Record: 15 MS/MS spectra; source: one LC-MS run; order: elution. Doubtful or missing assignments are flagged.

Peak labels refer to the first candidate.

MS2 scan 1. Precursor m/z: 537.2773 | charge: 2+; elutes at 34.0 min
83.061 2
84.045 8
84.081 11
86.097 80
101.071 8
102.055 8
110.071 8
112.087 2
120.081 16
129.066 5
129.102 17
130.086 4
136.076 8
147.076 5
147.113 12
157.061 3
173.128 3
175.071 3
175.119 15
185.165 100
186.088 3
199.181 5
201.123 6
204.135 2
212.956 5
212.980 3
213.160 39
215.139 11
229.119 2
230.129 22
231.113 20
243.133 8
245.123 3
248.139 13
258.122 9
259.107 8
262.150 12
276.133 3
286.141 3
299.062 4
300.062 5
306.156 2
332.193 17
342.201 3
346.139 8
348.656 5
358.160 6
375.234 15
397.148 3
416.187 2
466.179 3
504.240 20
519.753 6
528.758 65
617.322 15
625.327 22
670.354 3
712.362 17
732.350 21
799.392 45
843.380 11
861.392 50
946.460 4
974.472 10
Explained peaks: 84.045 is Imm-E-H2O; 84.081 is Imm-K-NH3; 86.097 is Imm-L/I; 101.071 is Imm-Q; 102.055 is Imm-E; 129.102 is y1-H2O; 130.086 is y1-NH3; 147.113 is y1; 185.165 is a2; 186.088 is internal GQ; 201.123 is internal DL-CO; 213.160 is b2; 215.139 is internal LE-CO; 229.119 is internal DL; 243.133 is internal LE; 286.141 is internal DLG; 332.193 is y3; 342.201 is b3; 358.160 is internal LED; 504.240 is y5; 528.758 is prec-NH3²⁺; 617.322 is y6; 732.350 is y7; 843.380 is y8-H2O; 861.392 is y8; 974.472 is y9
Peptide call: VLEDLGDGQK (0.99)
Neutral mass: 1072.540 Da

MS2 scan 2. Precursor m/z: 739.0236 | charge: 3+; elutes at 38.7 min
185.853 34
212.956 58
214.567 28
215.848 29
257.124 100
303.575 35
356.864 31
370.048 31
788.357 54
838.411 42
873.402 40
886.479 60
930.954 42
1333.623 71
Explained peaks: 257.124 is b3; 788.357 is y14²⁺; 873.402 is y16²⁺; 886.479 is y8; 1333.623 is y12
Peptide call: GAQVNAVNQN(deam)GC(pam)TPLHYAASK (0.85); alternatively anything else (0.15)
Neutral mass: 2214.049 Da

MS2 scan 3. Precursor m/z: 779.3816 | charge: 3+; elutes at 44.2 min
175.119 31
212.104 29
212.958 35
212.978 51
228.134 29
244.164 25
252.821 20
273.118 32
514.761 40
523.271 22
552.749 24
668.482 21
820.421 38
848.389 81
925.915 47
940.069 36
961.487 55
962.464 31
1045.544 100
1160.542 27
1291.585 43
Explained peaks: 175.119 is y1; 514.761 is y8-NH3²⁺; 523.271 is y8²⁺; 820.421 is y6; 848.389 is b7; 961.487 is b8; 1045.544 is y8; 1160.542 is y9; 1291.585 is b11
Peptide call: IRENM(diox)TALQSDPQQQELFR (0.35); alternatively anything else (0.65)
Neutral mass: 2335.123 Da

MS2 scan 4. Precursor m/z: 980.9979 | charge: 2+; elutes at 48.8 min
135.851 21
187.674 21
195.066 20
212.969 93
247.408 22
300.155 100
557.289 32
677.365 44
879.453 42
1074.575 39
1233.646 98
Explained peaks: 300.155 is b3; 557.289 is y6; 879.453 is y10; 1233.646 is y13
Peptide call: IADLGEEPEKPGPAPVEAAA (0.60); alternatively anything else (0.40)
Neutral mass: 1959.981 Da

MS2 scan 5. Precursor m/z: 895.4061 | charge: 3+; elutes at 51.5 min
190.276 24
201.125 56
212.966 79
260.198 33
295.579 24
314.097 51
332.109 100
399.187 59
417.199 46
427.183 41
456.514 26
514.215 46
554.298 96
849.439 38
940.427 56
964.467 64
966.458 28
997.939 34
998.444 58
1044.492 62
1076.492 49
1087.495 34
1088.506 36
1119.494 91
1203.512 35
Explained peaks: 201.125 is internal IS; 260.198 is y2; 314.097 is b3-H2O; 332.109 is b3; 427.183 is b4-H2O; 514.215 is b5-H2O; 849.439 is y7; 940.427 is y16²⁺; 964.467 is y8; 997.939 is y17²⁺; 998.444 is y17²⁺ isotope; 1119.494 is y20²⁺
Peptide call: ESDISGVDNNDKTEDVDIEEM(ox)ALK via the M+2 peak (0.90)
Neutral mass: 2683.196 Da (M+2 peak)

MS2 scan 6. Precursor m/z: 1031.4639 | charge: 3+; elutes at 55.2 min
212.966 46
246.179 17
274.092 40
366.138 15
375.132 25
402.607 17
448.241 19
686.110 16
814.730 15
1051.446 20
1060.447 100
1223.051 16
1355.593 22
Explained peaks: 246.179 is y2; 375.132 is b3; 448.241 is y4; 1051.446 is y19-H2O²⁺; 1060.447 is y19²⁺; 1355.593 is y12
Peptide call: MQDAAIQTIPSC(pam)GSFDGDQQDHNLSDVK via the M+1 peak (0.60); alternatively anything else (0.40)
Neutral mass: 3091.370 Da (M+1 peak)

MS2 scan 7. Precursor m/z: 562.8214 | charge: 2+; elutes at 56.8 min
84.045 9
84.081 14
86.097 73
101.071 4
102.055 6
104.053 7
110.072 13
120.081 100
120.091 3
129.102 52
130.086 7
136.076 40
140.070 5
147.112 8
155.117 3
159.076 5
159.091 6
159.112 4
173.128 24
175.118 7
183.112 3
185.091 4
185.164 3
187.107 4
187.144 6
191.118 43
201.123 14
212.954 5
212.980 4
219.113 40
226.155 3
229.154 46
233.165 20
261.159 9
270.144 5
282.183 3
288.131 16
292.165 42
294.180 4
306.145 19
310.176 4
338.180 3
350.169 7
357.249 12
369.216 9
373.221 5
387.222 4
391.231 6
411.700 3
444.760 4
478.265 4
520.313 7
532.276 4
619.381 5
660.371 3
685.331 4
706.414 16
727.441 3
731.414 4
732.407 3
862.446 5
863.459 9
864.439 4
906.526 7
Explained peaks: 84.081 is Imm-K-NH3; 86.097 is Imm-L/I; 120.081 is Imm-F; 136.076 is Imm-Y; 159.076 is internal AS; 159.112 is internal SV-CO; 173.128 is internal SL-CO; 183.112 is internal SL-H2O; 187.107 is internal SV; 191.118 is a2; 201.123 is internal SL; 219.113 is b2; 226.155 is internal KP; 229.154 is y2; 288.131 is b3-H2O; 292.165 is internal YK; 306.145 is b3; 350.169 is internal SVY; 357.249 is y3; 387.222 is internal SLSV; 391.231 is internal VYK; 444.760 is y8-H2O²⁺; 478.265 is internal SVYK; 520.313 is y4; 619.381 is y5; 706.414 is y6; 906.526 is y8
Peptide call: FASLSVYKPL (0.99)
Neutral mass: 1123.628 Da

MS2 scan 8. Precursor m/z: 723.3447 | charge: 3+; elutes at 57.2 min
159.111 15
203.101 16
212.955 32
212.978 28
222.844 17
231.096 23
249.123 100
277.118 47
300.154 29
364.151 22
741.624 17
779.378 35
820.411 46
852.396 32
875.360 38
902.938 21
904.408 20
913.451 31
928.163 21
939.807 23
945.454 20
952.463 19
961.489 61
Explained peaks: 249.123 is a2; 277.118 is b2; 364.151 is b3; 852.396 is y15²⁺; 913.451 is y17-CH4SO²⁺; 945.454 is y17²⁺; 961.489 is y9
Peptide call: FESVM(ox)TDLEHPSPSEVFAK via the M+2 peak (0.55); alternatively anything else (0.45)
Neutral mass: 2167.012 Da (M+2 peak)

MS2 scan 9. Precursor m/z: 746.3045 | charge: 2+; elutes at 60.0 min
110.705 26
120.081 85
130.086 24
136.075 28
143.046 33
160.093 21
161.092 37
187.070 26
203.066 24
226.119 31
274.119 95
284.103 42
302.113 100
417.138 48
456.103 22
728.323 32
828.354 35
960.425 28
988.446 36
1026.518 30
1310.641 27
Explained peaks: 136.075 is Imm-Y; 161.092 is y2; 187.070 is internal DA; 203.066 is internal DS; 274.119 is a2; 284.103 is b2-H2O; 302.113 is b2; 417.138 is b3; 728.323 is y7; 988.446 is y9
Peptide call: DWDSPYSHDLDAA (0.90)
Neutral mass: 1490.594 Da

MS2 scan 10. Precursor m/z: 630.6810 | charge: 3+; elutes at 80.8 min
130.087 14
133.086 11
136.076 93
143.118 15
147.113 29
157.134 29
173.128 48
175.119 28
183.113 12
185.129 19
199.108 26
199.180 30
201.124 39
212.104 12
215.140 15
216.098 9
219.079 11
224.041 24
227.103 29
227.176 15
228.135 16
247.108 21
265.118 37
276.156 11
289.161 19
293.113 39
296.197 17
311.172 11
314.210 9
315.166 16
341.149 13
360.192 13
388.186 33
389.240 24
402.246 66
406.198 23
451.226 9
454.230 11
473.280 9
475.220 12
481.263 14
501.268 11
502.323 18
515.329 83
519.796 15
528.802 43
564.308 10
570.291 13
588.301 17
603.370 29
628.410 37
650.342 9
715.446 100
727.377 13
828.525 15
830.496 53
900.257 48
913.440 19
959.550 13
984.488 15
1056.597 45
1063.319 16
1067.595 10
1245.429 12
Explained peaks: 130.087 is y1-NH3; 136.076 is Imm-Y; 147.113 is y1; 265.118 is a2; 276.156 is y2; 293.113 is b2; 296.197 is internal LIS-H2O; 314.210 is internal LIS; 315.166 is internal SLN; 341.149 is internal NPE; 388.186 is b3-H2O; 389.240 is y3; 406.198 is b3; 454.230 is internal LNPE; 501.268 is b4-H2O; 502.323 is y4; 519.796 is y9-H2O²⁺; 528.802 is y9²⁺; 588.301 is b5-H2O; 603.370 is y5; 830.496 is y7; 959.550 is y8; 1056.597 is y9
Peptide call: EYLISLNPENLTILEK via the M+1 peak (0.98)
Neutral mass: 1889.021 Da (M+1 peak)

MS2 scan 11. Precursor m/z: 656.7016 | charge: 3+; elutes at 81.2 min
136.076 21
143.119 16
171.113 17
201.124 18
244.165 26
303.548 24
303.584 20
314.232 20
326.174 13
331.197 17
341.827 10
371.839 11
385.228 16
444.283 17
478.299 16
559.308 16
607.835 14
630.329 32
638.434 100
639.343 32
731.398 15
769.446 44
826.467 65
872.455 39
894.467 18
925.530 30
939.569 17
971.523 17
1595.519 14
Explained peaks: 143.119 is internal VA-CO; 171.113 is internal VA; 201.124 is internal IS; 244.165 is y2; 331.197 is y3; 385.228 is y7²⁺; 444.283 is y4; 559.308 is y5; 630.329 is b5; 769.446 is y7; 826.467 is y8; 872.455 is b7; 925.530 is y9; 971.523 is b8
Peptide call: M(ox)IQQLLEVAVGPLDISPK via the M+1 peak (0.99)
Neutral mass: 1967.083 Da (M+1 peak)

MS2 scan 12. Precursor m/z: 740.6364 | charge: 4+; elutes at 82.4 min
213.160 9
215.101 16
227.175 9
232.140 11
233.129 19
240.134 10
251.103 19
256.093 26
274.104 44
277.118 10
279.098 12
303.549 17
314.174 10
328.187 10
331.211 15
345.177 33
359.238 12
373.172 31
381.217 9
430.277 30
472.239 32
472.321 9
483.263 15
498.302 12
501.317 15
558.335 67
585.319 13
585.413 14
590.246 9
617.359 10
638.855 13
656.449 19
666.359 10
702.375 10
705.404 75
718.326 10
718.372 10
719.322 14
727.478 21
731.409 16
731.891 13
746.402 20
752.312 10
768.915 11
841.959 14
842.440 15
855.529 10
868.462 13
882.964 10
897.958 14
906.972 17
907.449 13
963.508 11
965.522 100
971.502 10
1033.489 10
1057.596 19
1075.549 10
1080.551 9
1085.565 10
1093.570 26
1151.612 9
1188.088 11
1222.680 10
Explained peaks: 213.160 is internal VL; 215.101 is internal DV; 232.140 is y2; 256.093 is b3-H2O; 274.104 is b3; 331.211 is y3; 345.177 is a4; 373.172 is b4; 430.277 is y4; 472.239 is b5; 483.263 is y9²⁺; 498.302 is internal LQKQ; 501.317 is y5; 558.335 is y6; 585.319 is b6; 705.404 is y7; 841.959 is y15²⁺; 868.462 is y8; 897.958 is y16-NH3²⁺; 965.522 is y9; 1033.489 is b10; 1093.570 is y10
Peptide call: ASDVVLGFDELEGYLQKQPYFGAVVGR via the M+2 peak (0.60); alternatively ASDVVLGFDELEGYLQ(deam)KQPYFGAVVGR via the M+1 peak (0.35); alternatively ASDVVLGFDELEGYLQKQ(deam)PYFGAVVGR via the M+1 peak (0.05)
Neutral mass: 2958.516 Da (M+2 peak)

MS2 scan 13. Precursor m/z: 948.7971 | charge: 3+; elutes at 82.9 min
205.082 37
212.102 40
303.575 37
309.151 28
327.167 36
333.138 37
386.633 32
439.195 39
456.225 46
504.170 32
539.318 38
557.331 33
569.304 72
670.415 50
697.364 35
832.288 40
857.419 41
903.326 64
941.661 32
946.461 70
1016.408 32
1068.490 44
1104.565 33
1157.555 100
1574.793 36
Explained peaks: 205.082 is y2; 327.167 is b4-H2O; 333.138 is y3; 456.225 is internal PNPF; 539.318 is b6-H2O; 557.331 is b6; 569.304 is internal PNPFI; 670.415 is b7; 697.364 is internal PNPFIQ; 946.461 is y8; 1157.555 is y10
Peptide call: GTSVVLIC(pam)PQDGMEAIPNPFIQQQDA via the M+2 peak (0.60); alternatively anything else (0.40)
Neutral mass: 2843.369 Da (M+2 peak)

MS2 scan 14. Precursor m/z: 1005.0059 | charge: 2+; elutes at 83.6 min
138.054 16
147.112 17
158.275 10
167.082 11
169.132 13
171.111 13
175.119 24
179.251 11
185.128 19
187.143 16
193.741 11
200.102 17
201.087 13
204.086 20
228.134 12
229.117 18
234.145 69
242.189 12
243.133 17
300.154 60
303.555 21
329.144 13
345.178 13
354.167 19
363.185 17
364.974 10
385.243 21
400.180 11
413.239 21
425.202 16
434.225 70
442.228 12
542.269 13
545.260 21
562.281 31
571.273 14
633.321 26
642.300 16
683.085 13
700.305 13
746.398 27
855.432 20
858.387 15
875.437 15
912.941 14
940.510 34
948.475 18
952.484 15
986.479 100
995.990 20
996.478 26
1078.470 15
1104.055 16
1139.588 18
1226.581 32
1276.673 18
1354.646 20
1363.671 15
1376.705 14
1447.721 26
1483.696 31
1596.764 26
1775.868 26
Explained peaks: 147.112 is y1; 185.128 is b2; 200.102 is internal AQ; 201.087 is internal AE; 229.117 is internal DL; 234.145 is y2; 243.133 is internal LE; 300.154 is b3; 329.144 is internal QAE; 345.178 is y3-H2O; 363.185 is y3; 385.243 is a4; 400.180 is internal AQAE; 413.239 is b4; 434.225 is y4; 442.228 is internal ELAQ; 545.260 is y5-NH3; 562.281 is y5; 633.321 is y6; 746.398 is y7; 855.432 is y15²⁺; 875.437 is y8; 912.941 is y16²⁺; 948.475 is y17²⁺; 995.990 is prec-H2O²⁺; 996.478 is prec-NH3²⁺; 1226.581 is y11; 1354.646 is y12; 1376.705 is b12; 1447.721 is b13; 1483.696 is y13; 1596.764 is y14; 1775.868 is b16
Peptide call: LADLLEQSLEELAQAESK + a sodium ion in place of a proton (+21.982 Da) (site open) (0.90)
Neutral mass: 2007.997 Da

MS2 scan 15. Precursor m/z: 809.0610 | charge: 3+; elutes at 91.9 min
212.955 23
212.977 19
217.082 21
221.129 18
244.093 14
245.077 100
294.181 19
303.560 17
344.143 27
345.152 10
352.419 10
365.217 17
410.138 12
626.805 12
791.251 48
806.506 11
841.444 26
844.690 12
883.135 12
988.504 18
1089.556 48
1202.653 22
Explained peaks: 217.082 is a2; 244.093 is internal AGD; 245.077 is b2; 294.181 is y2; 344.143 is b3; 365.217 is y3; 410.138 is internal FDM(ox); 841.444 is y7; 988.504 is y8; 1089.556 is y9; 1202.653 is y10
Peptide call: DEVAGDIFDM(ox)LLTFTDFLAFK via the M+1 peak (0.90)
Neutral mass: 2424.161 Da (M+1 peak)

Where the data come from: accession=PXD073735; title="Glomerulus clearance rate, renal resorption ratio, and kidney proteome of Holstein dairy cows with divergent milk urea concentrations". Taxonomy: Bos taurus. Experimental condition: strain: German Holstein; material: kidney cortex and medulla; medium: total mixed ration, 15% crude protein. Enzyme: trypsin. Acquired on Q Exactive HF.